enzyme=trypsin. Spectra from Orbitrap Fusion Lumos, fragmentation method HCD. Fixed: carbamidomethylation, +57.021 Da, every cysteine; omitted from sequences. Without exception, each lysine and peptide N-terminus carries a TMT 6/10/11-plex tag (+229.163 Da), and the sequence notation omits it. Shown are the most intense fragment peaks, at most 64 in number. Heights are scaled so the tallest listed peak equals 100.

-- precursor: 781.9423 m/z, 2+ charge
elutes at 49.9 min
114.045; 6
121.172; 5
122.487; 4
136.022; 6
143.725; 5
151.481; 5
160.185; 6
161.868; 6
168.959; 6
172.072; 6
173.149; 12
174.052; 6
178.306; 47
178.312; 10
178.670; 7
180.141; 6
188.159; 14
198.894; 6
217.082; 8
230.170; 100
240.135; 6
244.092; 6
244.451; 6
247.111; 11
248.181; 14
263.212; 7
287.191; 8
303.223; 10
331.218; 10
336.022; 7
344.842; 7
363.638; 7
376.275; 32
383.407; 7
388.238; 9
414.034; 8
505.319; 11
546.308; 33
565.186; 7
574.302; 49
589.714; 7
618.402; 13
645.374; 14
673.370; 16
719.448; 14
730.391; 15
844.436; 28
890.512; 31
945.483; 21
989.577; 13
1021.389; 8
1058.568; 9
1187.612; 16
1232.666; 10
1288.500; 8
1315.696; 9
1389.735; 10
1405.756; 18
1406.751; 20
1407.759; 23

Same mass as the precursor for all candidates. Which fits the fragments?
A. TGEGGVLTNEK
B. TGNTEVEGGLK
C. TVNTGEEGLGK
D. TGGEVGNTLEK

Answer: D (TGGEVGNTLEK).

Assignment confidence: very high, 99%
Peak annotations: 376.28 = y1, 505.32 = y2, 618.40 = y3, 719.45 = y4, 890.51 = y6, 989.58 = y7, 1232.67 = y10, 331.22 = b1, 388.24 = b2, 574.30 = b4, 673.37 = b5, 730.39 = b6, 844.44 = b7, 945.48 = b8, 1058.57 = b9, 1187.61 = b10, 303.22 = a1, 546.31 = a4, 645.37 = a5, 244.09 = internal GGE, 230.17 = intact tag